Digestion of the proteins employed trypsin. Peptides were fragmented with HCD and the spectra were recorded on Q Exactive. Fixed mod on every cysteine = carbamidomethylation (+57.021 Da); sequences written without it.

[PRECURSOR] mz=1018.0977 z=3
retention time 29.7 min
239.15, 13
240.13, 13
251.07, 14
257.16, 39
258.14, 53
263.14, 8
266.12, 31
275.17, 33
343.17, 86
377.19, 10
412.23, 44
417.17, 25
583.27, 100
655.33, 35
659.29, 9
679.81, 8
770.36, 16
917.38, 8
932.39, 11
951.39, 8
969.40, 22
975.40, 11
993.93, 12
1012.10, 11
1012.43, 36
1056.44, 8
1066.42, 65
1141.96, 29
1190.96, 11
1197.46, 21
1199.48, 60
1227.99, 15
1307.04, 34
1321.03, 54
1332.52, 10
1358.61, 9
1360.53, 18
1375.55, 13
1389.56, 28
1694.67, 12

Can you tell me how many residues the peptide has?
The peptide is 25 residues long.

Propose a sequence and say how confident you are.
  RADQGMYEDMYYGNPYRGDN(deam)GWHQK - 99%

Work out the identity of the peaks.
275.17 [y2 +QK]; 412.23 [y3 +H]; 655.33 [y5 +GW]; 770.36 [y6 +N(deam)]; 1358.61 [y11]; 679.81 [y11^2+]; 993.93 [y16^2+]; 343.17 [b3 +RAD]; 659.29 [b6 +QGM]; 951.39 [b8 +YE]; 1066.42 [b9 +D]; 1197.46 [b10 +M]; 1360.53 [b11 +Y]; 1694.67 [b14 +YGN]; 1141.96 [b19^2+]; 1199.48 [b20^2+ +N(deam)]; 1227.99 [b21^2+ +G]; 1321.03 [b22^2+ +W]; 1389.56 [b23^2+ +H]; 257.16 [y2-18]; 258.14 [y2-17]; 1190.96 [b20-17^2+]; 1012.43 [precursor-17^3+]; 266.12 [internal HQ]; 377.19 [internal YRG]

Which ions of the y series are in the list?
y2, y3, y5, y6, y11 and y16.